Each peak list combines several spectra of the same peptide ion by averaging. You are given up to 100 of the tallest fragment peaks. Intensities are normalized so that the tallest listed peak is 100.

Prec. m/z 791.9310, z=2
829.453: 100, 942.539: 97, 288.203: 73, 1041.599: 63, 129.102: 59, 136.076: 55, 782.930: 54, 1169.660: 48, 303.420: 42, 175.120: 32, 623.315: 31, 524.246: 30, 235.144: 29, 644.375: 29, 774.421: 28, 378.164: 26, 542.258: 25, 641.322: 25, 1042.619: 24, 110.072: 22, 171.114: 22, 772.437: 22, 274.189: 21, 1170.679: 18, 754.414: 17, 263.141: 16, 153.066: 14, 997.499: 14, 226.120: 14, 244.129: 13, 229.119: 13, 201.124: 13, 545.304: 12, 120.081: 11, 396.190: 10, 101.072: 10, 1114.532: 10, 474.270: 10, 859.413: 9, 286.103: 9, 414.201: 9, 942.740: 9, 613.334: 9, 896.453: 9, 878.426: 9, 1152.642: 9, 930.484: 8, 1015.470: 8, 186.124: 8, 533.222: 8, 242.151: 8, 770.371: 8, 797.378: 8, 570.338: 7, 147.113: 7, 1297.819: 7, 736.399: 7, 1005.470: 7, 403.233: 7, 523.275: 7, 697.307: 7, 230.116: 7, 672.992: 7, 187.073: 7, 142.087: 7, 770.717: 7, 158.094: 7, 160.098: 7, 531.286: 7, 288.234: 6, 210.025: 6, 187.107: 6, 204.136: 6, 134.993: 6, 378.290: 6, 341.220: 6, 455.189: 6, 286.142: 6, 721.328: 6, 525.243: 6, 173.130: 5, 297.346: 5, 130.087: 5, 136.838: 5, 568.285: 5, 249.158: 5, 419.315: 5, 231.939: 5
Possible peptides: {"[+42.0106]-GADKQVIGQVAADLR": "high"}
Modified residues: acetylation on the N-terminus
Molecular formula: C67H115N21O23
Cleavages seen: 12 of 14
Protein's organism: Escherichia coli
Order not fixed by the main ion series: G1-D3
Fragment ions:
* 101.072 = Imm-Q
* 153.066 = b2-H2O
* 158.094 = y1-NH3
* 171.114 = internal IG
* 175.120 = y1
* 187.073 = internal AD
* 201.124 = internal DL-CO
* 229.119 = internal DL
* 242.151 = internal VAA
* 244.129 = internal DK
* 286.103 = b3
* 288.203 = y2
* 341.220 = internal QVI
* 396.190 = b4-H2O
* 403.233 = y3
* 414.201 = b4
* 474.270 = y4
* 524.246 = b5-H2O
* 525.243 = b5-NH3
* 542.258 = b5
* 545.304 = y5
* 613.334 = a6
* 623.315 = b6-H2O
* 641.322 = b6
* 644.375 = y6
* 736.399 = b7-H2O
* 754.414 = b7
* 772.437 = y7
* 782.930 = prec-H2O(2+)
* 829.453 = y8
* 942.539 = y9
* 1041.599 = y10
* 1042.619 = y10 iso1
* 1152.642 = y11-NH3
* 1169.660 = y11
* 1170.679 = y11 iso1

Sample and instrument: The sample was prepared from Escherichia coli. Precursor fragmentation: HCD.